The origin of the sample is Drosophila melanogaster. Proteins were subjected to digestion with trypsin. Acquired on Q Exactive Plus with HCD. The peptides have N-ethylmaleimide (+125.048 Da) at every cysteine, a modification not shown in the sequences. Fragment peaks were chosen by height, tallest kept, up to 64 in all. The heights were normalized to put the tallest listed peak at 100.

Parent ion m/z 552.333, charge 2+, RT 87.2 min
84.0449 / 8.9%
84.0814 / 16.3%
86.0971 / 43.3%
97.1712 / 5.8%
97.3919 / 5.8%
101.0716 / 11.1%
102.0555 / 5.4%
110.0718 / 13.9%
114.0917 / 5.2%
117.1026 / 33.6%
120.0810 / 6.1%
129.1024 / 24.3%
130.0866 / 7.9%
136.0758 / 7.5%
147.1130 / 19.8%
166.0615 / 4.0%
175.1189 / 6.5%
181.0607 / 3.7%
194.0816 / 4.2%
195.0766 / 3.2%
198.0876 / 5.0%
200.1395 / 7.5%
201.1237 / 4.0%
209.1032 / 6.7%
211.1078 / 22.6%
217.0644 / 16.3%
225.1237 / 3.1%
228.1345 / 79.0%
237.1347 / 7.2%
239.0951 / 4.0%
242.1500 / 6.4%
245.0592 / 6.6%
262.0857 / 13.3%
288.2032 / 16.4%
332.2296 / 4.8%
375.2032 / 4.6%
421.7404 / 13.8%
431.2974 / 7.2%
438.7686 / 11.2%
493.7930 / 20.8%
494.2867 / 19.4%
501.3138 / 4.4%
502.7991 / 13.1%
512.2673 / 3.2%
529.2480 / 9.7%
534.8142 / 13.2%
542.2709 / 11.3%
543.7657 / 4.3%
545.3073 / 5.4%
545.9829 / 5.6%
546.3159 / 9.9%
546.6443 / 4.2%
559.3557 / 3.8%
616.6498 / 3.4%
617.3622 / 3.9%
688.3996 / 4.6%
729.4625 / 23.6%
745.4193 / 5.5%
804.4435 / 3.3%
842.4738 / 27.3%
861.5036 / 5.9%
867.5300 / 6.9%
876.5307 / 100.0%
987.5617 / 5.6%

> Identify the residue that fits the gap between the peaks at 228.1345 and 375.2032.
Observed difference: 147.0687. Matching residue: phenylalanine (F). Residue mass: 147.0684.

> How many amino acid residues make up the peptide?
The peptide is 10 residues long.

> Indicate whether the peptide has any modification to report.
Negative.

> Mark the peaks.
147.1130 → y1+ +K
332.2296 → y3+ +GK
431.2974 → y4+ +V
559.3557 → y5+ +Q
729.4625 → y7+ +GL
876.5307 → y8+ +F
438.7686 → y8++
502.7991 → y9++ +Q
228.1345 → b2+ +VQ
375.2032 → b3+ +F
545.3073 → b5+ +GL
129.1024 → y1-H2O+
130.0866 → y1-NH3+
987.5617 → y9-NH3+
494.2867 → y9-NH3++
211.1078 → b2-NH3+
200.1395 → a2+
242.1500 → int. LQ
84.0449 → imm. Q-NH3
84.0814 → imm. K-NH3
86.0971 → imm. L/I
101.0716 → imm. Q
120.0810 → imm. F

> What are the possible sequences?
VQFGLQVGKK
Confidence: near certain
Probably co-isolated: M[Oxidation]NPGALTDLR [z=2] - y1+ 175.1189, b2+ 262.0857, y2+ 288.2032, y5+ 617.3622, y6+ 688.3996, y7+ 745.4193, y8+ 842.4738